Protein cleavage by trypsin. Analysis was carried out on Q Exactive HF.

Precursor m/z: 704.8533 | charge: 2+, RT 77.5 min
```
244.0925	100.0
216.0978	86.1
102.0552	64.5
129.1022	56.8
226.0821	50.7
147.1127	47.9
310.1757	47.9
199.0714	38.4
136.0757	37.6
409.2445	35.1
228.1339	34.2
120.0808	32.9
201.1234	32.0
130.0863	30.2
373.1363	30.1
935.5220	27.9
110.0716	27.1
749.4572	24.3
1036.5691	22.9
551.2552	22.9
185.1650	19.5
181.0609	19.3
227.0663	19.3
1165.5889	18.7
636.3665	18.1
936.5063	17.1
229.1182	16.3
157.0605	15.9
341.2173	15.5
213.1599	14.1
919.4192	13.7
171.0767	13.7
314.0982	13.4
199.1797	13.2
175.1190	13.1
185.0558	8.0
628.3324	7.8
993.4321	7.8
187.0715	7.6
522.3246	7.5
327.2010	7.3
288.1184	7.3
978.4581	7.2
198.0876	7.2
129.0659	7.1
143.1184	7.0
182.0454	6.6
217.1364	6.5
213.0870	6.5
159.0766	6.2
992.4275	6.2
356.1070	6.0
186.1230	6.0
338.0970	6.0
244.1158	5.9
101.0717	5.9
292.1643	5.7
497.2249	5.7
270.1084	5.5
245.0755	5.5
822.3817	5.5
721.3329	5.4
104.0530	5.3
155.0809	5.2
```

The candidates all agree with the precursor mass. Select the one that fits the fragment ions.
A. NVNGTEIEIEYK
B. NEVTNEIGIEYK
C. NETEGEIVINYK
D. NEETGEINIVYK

The answer is NEETGEINIVYK, option D. Ion types: b and y; matched: 2 for A, 4 for B, 7 for C and 11 for D.

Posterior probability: 0.99
Fragment matches: b2 244.0925, a2 216.0978, imm E 102.0552, y1-H2O 129.1022, b2-H2O 226.0821, y1 147.1127, y2 310.1757, imm Y 136.0757, y3 409.2445, int IN 228.1339, y1-NH3 130.0863, b3 373.1363, y8 935.5220, y6 749.4572, y9 1036.5691, int IV-CO 185.1650, b2-NH3 227.0663, y10 1165.5889, y5 636.3665, int INI 341.2173, int IV 213.1599, int GE 187.0715, y4 522.3246, int NIV 327.2010, int ETG 288.1184, int TG 159.0766, b3-NH3 356.1070, y2-H2O 292.1643, int ETG-H2O 270.1084